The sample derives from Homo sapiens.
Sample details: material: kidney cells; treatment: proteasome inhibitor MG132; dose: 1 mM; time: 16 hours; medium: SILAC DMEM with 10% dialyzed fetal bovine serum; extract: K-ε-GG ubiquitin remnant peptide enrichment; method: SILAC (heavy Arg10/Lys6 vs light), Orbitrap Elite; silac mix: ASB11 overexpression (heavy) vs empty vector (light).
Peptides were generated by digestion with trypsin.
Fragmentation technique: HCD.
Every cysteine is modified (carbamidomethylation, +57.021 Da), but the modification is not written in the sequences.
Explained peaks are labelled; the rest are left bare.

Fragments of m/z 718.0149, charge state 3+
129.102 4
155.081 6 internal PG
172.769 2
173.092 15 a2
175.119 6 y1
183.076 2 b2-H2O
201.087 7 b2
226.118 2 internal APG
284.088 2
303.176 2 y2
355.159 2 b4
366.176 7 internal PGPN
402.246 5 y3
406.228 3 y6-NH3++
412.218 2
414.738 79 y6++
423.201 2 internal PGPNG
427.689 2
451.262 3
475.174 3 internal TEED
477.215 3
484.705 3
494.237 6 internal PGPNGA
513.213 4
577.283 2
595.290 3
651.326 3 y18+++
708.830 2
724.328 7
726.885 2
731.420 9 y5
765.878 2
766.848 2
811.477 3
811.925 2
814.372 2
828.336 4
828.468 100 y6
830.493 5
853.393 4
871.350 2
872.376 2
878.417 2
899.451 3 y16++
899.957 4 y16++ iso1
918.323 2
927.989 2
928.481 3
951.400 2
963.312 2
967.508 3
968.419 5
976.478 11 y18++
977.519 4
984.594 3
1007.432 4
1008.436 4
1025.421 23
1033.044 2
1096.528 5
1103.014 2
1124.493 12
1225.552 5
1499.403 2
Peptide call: EAPGPNGATEEDGVPSK(gg)VQR
Assignment confidence: probable
Formula: C88H142N28O35
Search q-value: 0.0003
Source protein: Choline-phosphate cytidylyltransferase A (PCYT1A, P49585)
Protein's organism: Homo sapiens
Precursor neutral mass: 2151.023 Da